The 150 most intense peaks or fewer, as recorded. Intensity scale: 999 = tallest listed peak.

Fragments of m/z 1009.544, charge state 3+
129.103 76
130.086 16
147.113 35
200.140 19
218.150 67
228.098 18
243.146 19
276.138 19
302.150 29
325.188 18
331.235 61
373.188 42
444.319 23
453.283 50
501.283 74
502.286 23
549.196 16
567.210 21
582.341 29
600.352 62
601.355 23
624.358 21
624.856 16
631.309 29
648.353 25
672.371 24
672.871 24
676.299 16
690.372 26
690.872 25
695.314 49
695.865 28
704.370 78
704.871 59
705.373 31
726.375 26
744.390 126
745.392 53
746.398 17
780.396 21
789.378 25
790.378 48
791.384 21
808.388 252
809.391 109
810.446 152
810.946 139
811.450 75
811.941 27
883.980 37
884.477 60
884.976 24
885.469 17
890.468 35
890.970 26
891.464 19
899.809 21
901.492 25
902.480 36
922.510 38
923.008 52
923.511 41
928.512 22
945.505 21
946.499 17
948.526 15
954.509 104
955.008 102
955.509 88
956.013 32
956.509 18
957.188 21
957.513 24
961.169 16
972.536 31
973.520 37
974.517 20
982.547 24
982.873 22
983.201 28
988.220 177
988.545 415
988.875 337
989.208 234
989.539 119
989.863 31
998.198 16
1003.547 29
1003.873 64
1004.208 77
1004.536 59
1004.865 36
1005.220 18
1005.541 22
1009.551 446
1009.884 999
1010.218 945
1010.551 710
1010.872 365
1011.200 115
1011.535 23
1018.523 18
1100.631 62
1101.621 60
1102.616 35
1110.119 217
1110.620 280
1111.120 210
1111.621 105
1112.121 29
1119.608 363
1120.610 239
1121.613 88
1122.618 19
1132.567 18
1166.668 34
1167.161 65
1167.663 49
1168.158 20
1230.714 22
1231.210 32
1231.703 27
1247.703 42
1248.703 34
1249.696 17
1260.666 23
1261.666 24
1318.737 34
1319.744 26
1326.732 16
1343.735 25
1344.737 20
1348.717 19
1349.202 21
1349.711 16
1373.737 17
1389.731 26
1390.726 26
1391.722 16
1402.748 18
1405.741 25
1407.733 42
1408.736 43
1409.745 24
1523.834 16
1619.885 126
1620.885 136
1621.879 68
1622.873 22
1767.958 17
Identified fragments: 147.113 y1, 218.150 y2, 331.235 y3, 444.319 y4, 1119.608 y10, 1247.703 y11, 624.358 y11^2+, 1318.737 y12, 1619.885 y15, 810.446 y15^2+, 883.980 y16^2+, 1110.119 y20^2+, 1166.668 y21^2+, 1230.714 y22^2+, 567.210 b6, 808.388 b8, 1018.523 b10, 1132.567 b11, 1260.666 b12, 1407.733 b13, 704.370 b13^2+, 890.468 b17^2+, 954.509 b18^2+, 129.103 y1-H2O, 130.086 y1-NH3, 200.140 y2-H2O, 228.098 b3-H2O, 549.196 b6-H2O, 631.309 b7-CH4SO, 790.378 b8-H2O, 1343.735 b13-CH4SO, 1389.731 b13-H2O, 744.390 b14-NH3^2+, 945.505 b18-H2O^2+, 780.396 a8, 1003.547 parent-H2O^3+, 1003.873 parent-NH3^3+, 243.146 int. NK, 276.138 int. M(ox)K, 302.150 int. FPG, 325.188 int. PLN, 373.188 int. PGFA, 453.283 int. PLNK, 501.283 int. PGFAK, 600.352 int. PLNKF, 676.299 int. PGTEQY, 502.286 int. PGFAK iso1, 601.355 int. PLNKF iso1, 624.856 y11^2+ iso1, 704.871 b13^2+ iso1, 705.373 b13^2+ iso2, 791.384 b8-H2O iso1, 809.391 b8 iso1, 810.946 y15^2+ iso1, 811.450 y15^2+ iso2, 884.477 y16^2+ iso1, 884.976 y16^2+ iso2, 890.970 b17^2+ iso1, 891.464 b17^2+ iso2, 955.008 b18^2+ iso1, 955.509 b18^2+ iso2, 956.013 b18^2+ iso3, 1004.208 parent-NH3^3+ iso1, 1004.536 parent-NH3^3+ iso2, 1004.865 parent-NH3^3+ iso3, 1110.620 y20^2+ iso1, 1111.120 y20^2+ iso2, 1111.621 y20^2+ iso3, 1120.610 y10 iso1, 1121.613 y10 iso2, 1122.618 y10 iso3, 1167.161 y21^2+ iso1, 1167.663 y21^2+ iso2, 1168.158 y21^2+ iso3, 1231.210 y22^2+ iso1, 1231.703 y22^2+ iso2, 1248.703 y11 iso1, 1249.696 y11 iso2, 1261.666 b12 iso1, 1319.744 y12 iso1, 1344.737 b13-CH4SO iso1, 1390.726 b13-H2O iso1, 1391.722 b13-H2O iso2, 1408.736 b13 iso1, 1409.745 b13 iso2, 1620.885 y15 iso1, 1621.879 y15 iso2, 1622.873 y15 iso3
Putative IDs: {"ASSSSM(ox)KIPLNKFPGFAKPGTEQYLLAK": "99%"}
Formula: C138H220N34O40S
Backbone bonds with an ion: 14 of 27
Source protein: Sorting nexin-9 (SNX9, Q9Y5X1)
Species: Homo sapiens
Residues the ladder does not order: A1-M6, P9-L10, P14-F16, P19-Y24

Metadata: The sample is from Homo sapiens. Cleaved with trypsin. Peptides were fragmented with HCD.